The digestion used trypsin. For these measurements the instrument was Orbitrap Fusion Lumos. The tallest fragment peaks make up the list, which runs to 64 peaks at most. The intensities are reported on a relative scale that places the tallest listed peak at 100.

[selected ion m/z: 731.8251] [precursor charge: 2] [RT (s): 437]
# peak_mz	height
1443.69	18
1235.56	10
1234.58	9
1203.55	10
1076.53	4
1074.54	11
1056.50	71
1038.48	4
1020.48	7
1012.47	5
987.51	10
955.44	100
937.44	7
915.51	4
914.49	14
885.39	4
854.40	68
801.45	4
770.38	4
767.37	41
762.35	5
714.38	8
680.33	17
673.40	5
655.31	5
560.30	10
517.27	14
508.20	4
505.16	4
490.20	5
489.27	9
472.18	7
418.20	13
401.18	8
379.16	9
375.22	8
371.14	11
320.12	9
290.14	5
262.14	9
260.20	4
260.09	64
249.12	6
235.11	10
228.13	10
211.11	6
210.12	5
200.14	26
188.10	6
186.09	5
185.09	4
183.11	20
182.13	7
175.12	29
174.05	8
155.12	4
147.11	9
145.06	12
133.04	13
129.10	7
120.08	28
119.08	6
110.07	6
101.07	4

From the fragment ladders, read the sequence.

Precursor: m/z 731.8251; charge: 2+; neutral mass: 1461.636 Da.

y series, read from the C-terminus, starting from water plus a proton (19.018):
y1 175.12: +156.10 = R
y2 290.14: +115.02 = D
y3 418.20: +128.06 = Q
y4 517.27: +99.07 = V
y5 680.33: +163.06 = Y
y6 767.37: +87.04 = S
y7 854.40: +87.03 = S
y8 955.44: +101.04 = T
y9 1056.50: +101.06 = T
y10 1203.55: +147.05 = F
Delta (MH+ - last y): 259.09 = a gap, perhaps C(+57.02) + V, or M + Q

b-ion ladder, read starting at the N-terminus, from a single proton (1.007):
b2 145.06: +144.05 = a gap, perhaps G + S
b3 260.09: +115.03 = D
b5 508.20: +248.11 = a gap, perhaps F + T

Reading, N- to C-terminus: <144.05>DFTTSSYVQDR (unresolved stretches are given as masses).

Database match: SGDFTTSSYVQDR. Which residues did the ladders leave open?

- SG: calculated 144.053, observed 144.05
Calculated mass 1461.637 Da; observed 1461.636 Da.

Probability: 99%
Matched peaks: imm(Q) (101.07), imm(F) (120.08), b2 (145.06), y1 (175.12), internal-VQ-28 (200.14), internal-VQ (228.13), internal-FT (249.12), b3 (260.09), y2 (290.14), internal-GDF (320.12), y3-17 (401.18), y3 (418.20), b5-18 (490.20), b5 (508.20), y4 (517.27), y5 (680.33), y6 (767.37), y7 (854.40), y8-18 (937.44), y8 (955.44), y9-18 (1038.48), y9 (1056.50), y10 (1203.55)